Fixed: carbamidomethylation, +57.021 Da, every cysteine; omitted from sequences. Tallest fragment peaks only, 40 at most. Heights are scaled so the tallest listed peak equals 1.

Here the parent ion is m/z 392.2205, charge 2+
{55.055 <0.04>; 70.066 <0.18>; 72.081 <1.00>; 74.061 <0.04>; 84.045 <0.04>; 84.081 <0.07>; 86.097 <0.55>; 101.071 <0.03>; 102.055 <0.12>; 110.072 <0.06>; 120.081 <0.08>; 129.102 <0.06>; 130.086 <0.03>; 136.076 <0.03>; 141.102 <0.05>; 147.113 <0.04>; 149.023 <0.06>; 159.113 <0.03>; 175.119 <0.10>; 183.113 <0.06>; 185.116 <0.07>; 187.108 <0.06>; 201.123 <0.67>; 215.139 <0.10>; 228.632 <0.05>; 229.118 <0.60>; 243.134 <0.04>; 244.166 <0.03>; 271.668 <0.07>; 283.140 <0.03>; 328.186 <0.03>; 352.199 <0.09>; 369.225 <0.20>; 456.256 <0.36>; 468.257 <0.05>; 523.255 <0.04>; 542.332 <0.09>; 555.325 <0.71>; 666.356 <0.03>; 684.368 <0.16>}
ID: no reliable match

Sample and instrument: The sample comes from Methylocystis hydrogenophila. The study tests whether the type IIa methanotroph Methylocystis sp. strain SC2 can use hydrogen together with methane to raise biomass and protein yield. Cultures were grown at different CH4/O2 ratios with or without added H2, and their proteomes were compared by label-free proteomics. Sample details: strain: SC2; material: cells. Peptides were produced with trypsin as the protease. The instrument in this experiment was Q Exactive.